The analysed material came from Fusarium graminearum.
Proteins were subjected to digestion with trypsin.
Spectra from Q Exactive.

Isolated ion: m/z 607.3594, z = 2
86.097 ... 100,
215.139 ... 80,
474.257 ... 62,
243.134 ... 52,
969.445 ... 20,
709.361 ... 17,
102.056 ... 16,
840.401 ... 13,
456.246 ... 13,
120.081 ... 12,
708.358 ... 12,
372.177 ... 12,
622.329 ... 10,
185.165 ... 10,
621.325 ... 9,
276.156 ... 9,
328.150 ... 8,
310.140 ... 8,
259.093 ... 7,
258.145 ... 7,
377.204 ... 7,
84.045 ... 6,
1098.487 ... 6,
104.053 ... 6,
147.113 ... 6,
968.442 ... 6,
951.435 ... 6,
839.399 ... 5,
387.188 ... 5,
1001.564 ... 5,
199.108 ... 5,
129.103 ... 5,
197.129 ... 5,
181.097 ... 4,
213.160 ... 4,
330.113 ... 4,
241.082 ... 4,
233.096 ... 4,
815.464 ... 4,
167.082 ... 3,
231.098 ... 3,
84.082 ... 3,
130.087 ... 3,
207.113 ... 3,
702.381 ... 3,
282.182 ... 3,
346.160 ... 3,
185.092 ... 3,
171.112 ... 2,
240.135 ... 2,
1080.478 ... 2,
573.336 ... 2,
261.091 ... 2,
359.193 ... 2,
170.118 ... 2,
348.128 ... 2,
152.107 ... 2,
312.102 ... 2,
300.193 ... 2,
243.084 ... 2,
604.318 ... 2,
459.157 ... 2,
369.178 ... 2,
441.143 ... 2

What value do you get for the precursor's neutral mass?
The neutral mass is 1212.704 Da, from (m/z − 1.00728) × 2.

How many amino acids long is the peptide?
The peptide is 11 residues long.

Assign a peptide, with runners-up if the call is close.
  IVSVIEAQNIK (almost certain, 99%)

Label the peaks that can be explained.
y1: 147.113
y5: 573.336
y6: 702.381
y7: 815.464
y9: 1001.564
b2: 213.160
b3: 300.193
y1-H2O: 129.103
y1-NH3: 130.087
b3-H2O: 282.182
a2: 185.165
imm(E-H2O): 84.045
imm(K-NH3): 84.082
imm(L/I): 86.097
imm(E): 102.056
Likely interfering peptide: LEEMSFPTEK, charge 2, m/z 605.79; its peaks: b2 243.134, y2 276.156, b3 372.177, y3 377.204, y4 474.257, y5 621.325, y6 708.358, y7 839.399, y8 968.442